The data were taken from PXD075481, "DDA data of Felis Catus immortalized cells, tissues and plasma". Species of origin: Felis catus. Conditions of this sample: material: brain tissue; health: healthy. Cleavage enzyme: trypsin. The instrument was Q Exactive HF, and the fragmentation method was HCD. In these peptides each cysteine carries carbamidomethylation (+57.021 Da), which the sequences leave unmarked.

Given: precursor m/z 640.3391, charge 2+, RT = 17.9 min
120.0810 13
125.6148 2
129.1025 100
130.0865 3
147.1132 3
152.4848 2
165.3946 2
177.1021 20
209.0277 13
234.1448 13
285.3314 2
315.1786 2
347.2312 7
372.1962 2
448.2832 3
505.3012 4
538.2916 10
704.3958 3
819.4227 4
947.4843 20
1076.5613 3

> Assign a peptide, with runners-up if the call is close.
GFKGADAQGTLSK
Assignment confidence: firm

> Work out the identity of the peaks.
147.1132,y1
234.1448,y2
347.2312,y3
448.2832,y4
505.3012,y5
704.3958,y7
819.4227,y8
947.4843,y10
538.2916,y11++
129.1025,y1-H2O
130.0865,y1-NH3
315.1786,b3-H2O
177.1021,a2
120.0810,F immonium